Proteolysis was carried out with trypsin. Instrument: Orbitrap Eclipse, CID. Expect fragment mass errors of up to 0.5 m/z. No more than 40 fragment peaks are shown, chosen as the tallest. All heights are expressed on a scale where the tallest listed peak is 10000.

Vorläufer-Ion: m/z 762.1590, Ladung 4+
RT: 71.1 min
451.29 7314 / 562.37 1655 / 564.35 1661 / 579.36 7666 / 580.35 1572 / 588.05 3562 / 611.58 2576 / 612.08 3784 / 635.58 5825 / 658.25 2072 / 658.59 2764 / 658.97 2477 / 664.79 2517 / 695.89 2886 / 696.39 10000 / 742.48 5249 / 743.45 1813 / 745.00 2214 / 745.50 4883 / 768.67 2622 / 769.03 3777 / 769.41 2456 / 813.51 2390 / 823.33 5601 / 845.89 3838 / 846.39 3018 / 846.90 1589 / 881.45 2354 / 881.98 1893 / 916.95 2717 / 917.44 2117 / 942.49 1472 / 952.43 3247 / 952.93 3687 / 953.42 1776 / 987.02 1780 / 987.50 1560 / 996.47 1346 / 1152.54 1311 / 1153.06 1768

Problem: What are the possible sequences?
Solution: (tmtpro)-SAIYTHSADQQAIAAASLEAYQK(tmtpro) [confident, 99%]

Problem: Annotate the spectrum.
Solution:
ion	m/z
y1	451.29
y2-NH3	562.37
y2	579.36
y2 isotope	580.35
y3	742.48
y3 isotope	743.45
b11-H2O^2	745.00
y4	813.51
b13^2	845.89
b14^2	881.45
b15^2	916.95
y5	942.49
b16^2	952.93
b17-H2O^2	987.02
b17^2	996.47
b20^2	1153.06